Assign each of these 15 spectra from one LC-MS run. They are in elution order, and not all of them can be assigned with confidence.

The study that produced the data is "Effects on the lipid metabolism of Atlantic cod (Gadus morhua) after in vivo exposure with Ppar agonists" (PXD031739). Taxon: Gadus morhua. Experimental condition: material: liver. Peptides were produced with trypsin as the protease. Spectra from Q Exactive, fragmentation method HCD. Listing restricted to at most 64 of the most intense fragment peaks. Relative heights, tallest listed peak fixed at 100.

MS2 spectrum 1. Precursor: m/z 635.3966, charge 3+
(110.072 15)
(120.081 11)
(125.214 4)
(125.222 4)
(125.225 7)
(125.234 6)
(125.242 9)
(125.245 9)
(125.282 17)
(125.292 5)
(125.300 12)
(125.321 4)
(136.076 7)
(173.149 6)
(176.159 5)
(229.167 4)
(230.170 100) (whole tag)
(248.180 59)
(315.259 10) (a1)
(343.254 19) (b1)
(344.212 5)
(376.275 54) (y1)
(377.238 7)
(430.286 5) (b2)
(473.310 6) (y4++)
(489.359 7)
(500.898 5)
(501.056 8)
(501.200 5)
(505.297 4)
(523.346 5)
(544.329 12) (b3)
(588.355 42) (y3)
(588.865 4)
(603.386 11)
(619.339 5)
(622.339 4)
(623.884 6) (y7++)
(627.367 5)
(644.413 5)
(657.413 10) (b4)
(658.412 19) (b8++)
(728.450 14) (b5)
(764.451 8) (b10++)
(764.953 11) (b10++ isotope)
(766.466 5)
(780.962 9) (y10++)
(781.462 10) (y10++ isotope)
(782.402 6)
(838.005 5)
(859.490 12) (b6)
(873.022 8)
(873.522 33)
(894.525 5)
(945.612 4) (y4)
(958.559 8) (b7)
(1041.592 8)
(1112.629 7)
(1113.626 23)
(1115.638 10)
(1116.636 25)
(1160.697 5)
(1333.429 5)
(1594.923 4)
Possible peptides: {"(tmt)-LSNLAMVK(tmt)PDK(tmt) via the M+1 peak": "99%"}

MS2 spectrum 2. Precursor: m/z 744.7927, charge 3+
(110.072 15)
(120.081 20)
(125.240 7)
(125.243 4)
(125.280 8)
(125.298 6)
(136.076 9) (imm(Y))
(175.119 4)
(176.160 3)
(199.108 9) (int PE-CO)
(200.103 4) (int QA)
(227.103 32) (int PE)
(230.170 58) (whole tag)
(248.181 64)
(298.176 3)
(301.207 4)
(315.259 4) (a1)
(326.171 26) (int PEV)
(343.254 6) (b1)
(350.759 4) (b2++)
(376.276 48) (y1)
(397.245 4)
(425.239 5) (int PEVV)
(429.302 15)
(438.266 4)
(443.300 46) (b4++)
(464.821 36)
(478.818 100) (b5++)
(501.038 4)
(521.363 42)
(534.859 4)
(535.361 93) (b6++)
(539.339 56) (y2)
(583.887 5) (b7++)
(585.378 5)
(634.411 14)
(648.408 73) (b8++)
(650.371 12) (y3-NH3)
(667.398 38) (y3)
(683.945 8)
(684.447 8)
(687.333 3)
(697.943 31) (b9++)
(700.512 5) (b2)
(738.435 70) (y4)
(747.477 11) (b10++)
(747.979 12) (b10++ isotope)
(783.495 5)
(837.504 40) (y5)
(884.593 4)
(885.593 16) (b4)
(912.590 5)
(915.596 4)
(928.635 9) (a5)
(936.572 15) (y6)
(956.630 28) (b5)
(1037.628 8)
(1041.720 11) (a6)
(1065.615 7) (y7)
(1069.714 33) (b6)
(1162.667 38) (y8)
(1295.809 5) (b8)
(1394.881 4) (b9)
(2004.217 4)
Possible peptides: {"(tmt)-LK(tmt)GQALPEVVAQYK(tmt) via the M+1 peak": "99%"}

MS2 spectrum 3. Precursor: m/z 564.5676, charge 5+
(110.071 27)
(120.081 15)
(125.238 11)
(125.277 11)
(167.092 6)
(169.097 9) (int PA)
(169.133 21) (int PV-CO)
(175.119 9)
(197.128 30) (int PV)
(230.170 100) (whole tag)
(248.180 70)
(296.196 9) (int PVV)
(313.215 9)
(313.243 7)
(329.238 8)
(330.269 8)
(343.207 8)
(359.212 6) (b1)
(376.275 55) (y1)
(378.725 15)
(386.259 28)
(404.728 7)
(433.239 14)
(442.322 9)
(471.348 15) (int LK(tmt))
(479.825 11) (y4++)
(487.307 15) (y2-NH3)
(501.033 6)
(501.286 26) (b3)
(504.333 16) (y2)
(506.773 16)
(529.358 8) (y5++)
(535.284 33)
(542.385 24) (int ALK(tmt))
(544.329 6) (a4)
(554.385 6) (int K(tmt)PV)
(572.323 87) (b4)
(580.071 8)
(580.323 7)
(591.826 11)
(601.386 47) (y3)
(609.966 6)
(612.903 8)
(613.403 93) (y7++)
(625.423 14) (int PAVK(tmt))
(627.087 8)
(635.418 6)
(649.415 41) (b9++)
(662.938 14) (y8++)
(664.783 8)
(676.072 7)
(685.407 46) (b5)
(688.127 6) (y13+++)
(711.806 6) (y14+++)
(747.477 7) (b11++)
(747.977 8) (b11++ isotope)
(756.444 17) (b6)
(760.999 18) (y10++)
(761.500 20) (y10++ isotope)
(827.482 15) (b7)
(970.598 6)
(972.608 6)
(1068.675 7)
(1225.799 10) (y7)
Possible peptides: {"(tmt)-EAAALAALK(tmt)PVVPAVK(tmt)PQK(tmt) via the M+1 peak": "99%"}

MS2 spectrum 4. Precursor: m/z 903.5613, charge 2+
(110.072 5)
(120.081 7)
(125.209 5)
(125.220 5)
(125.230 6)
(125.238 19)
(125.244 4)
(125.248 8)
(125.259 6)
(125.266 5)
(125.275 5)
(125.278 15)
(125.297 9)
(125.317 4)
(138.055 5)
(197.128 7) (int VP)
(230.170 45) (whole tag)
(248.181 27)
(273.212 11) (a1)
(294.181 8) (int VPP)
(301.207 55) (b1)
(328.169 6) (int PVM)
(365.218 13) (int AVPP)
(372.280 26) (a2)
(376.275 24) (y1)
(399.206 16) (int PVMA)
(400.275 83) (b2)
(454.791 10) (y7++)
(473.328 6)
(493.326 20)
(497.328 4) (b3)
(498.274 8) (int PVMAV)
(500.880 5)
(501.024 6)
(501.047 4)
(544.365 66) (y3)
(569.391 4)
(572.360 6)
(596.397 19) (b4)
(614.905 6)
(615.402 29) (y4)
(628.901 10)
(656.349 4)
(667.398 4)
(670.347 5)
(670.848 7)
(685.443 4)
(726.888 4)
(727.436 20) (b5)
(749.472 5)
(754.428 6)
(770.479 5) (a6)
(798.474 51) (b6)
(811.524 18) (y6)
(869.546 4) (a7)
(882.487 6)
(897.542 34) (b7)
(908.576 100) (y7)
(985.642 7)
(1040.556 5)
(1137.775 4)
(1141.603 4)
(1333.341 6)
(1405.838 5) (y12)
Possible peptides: {"(tmt)-AVPVMAVPPVAPAK(tmt) via the M+1 peak": "99%"}

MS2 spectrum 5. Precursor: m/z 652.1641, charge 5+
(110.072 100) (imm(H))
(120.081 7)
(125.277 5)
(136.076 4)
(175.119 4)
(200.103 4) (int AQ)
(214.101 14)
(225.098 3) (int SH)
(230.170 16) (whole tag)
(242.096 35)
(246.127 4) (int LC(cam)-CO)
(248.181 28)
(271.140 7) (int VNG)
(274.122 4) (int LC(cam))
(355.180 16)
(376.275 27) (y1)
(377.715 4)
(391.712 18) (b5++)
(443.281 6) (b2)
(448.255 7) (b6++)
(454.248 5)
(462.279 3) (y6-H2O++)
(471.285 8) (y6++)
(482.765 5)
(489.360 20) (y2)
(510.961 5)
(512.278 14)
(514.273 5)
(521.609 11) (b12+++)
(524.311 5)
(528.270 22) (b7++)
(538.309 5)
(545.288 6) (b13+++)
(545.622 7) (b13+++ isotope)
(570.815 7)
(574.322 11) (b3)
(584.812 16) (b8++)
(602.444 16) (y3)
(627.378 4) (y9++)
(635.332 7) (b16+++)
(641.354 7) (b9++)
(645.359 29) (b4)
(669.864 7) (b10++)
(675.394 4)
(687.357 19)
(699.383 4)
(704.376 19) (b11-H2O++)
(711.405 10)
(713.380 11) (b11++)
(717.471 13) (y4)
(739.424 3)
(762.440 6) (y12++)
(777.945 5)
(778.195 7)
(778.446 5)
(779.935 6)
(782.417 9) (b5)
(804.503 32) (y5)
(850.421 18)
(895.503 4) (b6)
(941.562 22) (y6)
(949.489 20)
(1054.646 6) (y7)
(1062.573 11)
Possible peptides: {"(tmt)-VNMAHLC(cam)ILGSHAVNGVAQIHSDIIK(tmt) via the M+1 peak": "98%"}

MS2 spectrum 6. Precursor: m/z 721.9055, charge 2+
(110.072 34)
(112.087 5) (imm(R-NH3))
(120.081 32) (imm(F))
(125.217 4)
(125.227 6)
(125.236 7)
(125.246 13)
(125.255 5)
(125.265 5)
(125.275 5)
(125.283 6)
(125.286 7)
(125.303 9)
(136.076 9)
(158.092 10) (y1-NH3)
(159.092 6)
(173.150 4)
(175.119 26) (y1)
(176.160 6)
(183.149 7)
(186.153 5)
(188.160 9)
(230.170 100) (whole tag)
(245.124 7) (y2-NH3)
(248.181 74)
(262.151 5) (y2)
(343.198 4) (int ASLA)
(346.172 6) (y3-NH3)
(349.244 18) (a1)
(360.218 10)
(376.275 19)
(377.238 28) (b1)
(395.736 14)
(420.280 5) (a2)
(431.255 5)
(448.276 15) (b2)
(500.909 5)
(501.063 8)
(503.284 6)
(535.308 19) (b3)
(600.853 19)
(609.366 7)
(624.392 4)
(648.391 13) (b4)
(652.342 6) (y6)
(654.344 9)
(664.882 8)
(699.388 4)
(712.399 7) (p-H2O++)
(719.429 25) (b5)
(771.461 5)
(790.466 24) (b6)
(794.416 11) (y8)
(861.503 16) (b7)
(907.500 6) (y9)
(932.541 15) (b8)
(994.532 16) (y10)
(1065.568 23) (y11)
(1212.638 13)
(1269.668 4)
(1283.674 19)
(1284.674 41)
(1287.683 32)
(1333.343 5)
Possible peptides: {"(tmt)-FASLAAAAFTSR via the M+1 peak": "99%"}

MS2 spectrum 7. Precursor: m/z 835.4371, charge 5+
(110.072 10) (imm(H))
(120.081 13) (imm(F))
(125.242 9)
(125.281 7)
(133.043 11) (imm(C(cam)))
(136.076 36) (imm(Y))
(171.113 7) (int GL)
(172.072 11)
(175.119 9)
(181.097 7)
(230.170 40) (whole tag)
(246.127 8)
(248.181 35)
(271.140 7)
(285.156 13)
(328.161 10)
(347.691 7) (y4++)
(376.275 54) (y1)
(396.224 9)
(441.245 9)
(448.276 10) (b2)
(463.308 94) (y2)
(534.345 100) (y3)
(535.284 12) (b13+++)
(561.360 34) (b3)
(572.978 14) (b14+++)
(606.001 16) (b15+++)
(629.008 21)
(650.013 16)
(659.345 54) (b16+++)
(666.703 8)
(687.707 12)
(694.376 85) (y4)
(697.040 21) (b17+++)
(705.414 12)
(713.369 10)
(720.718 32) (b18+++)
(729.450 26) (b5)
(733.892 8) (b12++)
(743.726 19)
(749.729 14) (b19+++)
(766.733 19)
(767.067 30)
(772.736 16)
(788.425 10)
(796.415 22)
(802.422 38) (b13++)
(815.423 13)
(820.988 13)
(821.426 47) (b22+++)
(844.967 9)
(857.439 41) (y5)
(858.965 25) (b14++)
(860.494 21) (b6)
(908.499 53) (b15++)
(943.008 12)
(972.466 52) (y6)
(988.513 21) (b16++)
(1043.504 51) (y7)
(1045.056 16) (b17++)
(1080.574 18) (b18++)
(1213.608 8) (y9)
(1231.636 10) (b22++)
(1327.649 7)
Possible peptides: {"(tmt)-AFLPAMIANNHGHLVC(cam)IASSAGLIGVN(deam)GLADYC(cam)ASK(tmt) via the M+1 peak": "45%", "(tmt)-AFLPAMIANNHGHLVC(cam)IASSAGLIGVNGLADYC(cam)ASK(tmt) via the M+2 peak": "40%"}
The extra dalton could be deamidation or an isotope peak.

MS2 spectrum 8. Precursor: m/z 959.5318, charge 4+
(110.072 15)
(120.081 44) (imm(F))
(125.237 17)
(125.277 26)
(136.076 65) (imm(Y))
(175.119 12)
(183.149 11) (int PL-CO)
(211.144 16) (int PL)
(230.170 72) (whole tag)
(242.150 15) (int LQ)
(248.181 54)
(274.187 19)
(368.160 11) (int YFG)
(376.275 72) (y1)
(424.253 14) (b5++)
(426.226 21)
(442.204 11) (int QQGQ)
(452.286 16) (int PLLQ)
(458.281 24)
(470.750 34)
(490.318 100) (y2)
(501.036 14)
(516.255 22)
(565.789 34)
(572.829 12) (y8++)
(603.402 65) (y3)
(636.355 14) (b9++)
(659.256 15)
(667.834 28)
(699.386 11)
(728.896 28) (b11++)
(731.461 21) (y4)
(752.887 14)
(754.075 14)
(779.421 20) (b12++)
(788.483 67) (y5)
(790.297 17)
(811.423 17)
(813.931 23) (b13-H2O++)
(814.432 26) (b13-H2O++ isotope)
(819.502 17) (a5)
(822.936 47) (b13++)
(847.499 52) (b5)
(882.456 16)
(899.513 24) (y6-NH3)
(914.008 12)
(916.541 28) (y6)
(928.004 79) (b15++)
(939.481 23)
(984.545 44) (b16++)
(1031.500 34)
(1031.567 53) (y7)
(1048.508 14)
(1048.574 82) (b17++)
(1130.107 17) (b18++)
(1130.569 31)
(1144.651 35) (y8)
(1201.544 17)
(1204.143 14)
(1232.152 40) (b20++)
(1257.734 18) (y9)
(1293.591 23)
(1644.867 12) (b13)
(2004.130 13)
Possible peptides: {"(tmt)-RFQSVPAQQGQTSPLLQYFGILLDQGQLNK(tmt) via the M+2 peak": "99%"}

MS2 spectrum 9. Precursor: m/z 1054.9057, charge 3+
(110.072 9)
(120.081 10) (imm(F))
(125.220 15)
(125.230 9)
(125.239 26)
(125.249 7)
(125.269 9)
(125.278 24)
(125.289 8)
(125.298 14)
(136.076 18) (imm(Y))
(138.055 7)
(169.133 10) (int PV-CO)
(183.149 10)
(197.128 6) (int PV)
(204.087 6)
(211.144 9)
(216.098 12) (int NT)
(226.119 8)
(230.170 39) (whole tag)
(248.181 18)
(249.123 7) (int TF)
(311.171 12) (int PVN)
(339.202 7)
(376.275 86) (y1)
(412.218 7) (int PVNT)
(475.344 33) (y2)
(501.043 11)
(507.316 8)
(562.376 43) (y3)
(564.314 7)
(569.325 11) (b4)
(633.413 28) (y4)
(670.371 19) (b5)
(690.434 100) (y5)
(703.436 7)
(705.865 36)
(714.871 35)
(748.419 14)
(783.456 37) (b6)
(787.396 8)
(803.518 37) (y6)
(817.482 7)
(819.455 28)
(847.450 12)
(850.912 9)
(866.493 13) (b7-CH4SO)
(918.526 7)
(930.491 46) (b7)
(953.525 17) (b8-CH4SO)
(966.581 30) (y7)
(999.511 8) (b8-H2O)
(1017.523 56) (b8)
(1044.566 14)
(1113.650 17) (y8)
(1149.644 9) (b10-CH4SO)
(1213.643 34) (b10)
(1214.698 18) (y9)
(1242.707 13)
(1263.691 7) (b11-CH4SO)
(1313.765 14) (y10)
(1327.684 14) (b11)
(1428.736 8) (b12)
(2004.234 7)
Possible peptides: {"(tmt)-GPANTLM(ox)SPVNTYGSLVTFYLGASVK(tmt) via the M+1 peak": "99%"}

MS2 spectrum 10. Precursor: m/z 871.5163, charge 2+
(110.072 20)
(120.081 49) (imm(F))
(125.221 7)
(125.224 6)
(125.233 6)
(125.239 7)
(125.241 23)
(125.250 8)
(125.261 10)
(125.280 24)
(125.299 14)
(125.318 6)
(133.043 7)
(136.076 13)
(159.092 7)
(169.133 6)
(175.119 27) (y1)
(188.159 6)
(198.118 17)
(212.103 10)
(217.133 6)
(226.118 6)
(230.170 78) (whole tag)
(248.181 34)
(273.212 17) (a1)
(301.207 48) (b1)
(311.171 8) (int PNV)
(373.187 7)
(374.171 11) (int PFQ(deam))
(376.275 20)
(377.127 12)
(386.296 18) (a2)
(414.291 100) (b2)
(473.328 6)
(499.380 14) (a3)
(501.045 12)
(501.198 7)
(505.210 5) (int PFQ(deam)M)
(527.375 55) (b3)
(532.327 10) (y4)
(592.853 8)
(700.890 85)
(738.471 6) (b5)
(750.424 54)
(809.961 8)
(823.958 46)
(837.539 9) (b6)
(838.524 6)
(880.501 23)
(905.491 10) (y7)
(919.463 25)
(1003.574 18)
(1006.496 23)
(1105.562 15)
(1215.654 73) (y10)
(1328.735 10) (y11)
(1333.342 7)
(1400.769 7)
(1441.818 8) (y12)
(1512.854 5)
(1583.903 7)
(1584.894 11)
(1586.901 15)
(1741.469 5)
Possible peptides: {"(tmt)-ALIPNVPFQ(deam)MLLR": "90%"}

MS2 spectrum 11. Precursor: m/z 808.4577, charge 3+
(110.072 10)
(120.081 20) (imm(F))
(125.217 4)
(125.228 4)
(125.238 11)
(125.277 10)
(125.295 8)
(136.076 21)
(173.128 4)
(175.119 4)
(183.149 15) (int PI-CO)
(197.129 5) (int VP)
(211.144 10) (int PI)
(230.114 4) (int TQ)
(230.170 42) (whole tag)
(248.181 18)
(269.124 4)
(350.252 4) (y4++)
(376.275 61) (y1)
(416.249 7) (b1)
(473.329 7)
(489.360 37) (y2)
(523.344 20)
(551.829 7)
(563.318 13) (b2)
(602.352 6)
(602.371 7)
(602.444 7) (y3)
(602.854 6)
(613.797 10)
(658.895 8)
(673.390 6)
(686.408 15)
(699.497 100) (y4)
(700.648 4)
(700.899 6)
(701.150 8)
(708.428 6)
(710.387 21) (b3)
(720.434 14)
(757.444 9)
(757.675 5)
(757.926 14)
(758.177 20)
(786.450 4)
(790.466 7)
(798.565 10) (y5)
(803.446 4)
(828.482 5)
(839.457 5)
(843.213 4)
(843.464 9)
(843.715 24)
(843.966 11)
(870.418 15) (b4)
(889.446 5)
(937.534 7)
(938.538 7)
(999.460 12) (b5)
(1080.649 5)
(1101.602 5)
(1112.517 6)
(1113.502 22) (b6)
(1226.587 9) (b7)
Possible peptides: {"(tmt)-WFFC(cam)Q(deam)NLGTQLVPIIK(tmt)": "95%", "(tmt)-WFFC(cam)QN(deam)LGTQLVPIIK(tmt)": "5%"}
The site of the modification is ambiguous.

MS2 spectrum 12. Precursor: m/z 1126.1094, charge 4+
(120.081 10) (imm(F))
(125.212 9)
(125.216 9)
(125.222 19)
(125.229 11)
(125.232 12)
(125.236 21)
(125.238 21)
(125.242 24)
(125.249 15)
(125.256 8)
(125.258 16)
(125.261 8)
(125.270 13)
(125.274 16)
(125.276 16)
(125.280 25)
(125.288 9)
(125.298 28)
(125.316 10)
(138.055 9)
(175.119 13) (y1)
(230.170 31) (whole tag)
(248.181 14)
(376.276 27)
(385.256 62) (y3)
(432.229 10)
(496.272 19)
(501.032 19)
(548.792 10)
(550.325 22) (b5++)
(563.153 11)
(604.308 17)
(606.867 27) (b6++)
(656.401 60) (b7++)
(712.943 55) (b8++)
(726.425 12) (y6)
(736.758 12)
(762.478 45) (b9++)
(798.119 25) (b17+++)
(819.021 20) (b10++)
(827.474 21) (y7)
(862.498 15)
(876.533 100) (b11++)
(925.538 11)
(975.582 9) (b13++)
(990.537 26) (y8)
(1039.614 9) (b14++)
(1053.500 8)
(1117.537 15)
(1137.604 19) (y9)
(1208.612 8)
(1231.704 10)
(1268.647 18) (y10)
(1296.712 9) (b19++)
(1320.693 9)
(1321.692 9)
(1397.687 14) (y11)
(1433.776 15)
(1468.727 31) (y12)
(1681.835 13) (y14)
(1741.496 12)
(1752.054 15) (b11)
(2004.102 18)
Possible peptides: {"(tmt)-K(tmt)NFHNLVIVLDPTQENAAELLNVAEMFYTNNIPLR via the M+2 peak": "95%"}

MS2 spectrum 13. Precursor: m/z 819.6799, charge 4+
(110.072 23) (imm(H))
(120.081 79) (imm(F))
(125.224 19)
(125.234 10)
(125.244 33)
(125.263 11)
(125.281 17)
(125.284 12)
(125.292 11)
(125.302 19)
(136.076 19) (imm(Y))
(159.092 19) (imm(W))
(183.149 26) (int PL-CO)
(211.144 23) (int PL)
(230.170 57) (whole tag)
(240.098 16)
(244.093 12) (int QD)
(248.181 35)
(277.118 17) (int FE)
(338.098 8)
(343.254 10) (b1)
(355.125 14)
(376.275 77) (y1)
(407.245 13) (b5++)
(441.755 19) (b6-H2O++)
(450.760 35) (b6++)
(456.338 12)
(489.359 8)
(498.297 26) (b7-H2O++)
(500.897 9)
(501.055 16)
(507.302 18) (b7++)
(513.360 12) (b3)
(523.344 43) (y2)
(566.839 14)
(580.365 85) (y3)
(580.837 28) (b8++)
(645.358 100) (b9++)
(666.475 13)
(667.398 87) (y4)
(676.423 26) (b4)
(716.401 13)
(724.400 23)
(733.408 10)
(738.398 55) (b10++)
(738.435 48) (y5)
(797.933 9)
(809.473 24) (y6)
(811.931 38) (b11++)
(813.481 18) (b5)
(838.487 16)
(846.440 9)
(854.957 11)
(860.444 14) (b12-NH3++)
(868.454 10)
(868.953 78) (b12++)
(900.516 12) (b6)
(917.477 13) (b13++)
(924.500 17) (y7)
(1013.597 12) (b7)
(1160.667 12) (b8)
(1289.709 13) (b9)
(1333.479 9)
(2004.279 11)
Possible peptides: {"(tmt)-LGLYHSLFEWFNPLFEQDAASGFK(tmt) via the M+1 peak": "98%"}

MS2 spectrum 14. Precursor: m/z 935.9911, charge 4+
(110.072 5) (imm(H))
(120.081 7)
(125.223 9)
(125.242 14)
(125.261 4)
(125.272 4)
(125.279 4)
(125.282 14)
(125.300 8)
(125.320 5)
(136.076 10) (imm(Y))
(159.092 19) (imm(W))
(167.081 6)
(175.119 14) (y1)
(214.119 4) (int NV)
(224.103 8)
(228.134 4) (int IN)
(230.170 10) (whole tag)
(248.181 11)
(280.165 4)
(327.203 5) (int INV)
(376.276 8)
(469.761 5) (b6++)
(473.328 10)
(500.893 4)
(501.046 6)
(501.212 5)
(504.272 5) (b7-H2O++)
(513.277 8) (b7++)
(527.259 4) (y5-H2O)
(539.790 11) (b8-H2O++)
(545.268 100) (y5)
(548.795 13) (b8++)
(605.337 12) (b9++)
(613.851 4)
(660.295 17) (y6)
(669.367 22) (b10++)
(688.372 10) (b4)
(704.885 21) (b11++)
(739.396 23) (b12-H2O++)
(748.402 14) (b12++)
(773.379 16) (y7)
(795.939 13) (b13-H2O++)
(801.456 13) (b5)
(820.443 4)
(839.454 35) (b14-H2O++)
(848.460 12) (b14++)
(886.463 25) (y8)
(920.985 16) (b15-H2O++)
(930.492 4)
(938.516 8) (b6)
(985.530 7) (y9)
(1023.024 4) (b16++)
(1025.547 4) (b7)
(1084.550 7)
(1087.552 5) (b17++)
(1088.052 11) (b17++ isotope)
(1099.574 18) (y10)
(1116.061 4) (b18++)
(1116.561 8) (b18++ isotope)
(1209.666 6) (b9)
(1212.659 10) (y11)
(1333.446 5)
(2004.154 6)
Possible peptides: {"(tmt)-TVEELHSALQASLSYWEGPSLINVLIDPASDR via the M+1 peak": "99%"}

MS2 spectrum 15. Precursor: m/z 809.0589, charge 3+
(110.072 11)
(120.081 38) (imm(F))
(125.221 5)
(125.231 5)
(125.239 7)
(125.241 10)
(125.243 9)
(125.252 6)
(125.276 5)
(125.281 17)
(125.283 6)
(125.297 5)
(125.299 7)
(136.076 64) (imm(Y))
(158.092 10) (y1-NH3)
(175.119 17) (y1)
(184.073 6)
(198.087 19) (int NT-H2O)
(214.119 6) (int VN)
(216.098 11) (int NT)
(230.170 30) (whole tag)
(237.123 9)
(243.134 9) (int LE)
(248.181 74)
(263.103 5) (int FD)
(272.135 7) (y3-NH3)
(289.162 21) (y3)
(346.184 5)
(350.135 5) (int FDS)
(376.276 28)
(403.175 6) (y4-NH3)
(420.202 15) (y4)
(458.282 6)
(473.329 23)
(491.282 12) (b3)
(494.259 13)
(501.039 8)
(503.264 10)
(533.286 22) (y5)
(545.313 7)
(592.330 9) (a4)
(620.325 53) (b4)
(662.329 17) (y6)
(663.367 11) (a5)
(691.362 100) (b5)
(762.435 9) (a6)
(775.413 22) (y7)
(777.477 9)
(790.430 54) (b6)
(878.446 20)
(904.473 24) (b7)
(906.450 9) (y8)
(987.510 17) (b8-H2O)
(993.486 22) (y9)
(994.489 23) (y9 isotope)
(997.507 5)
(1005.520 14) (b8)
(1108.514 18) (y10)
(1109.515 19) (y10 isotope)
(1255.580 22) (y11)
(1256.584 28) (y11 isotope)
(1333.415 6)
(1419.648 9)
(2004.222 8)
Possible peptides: {"(tmt)-GGFEAVNTYFDSMLELMGGR via the M+2 peak": "99%"}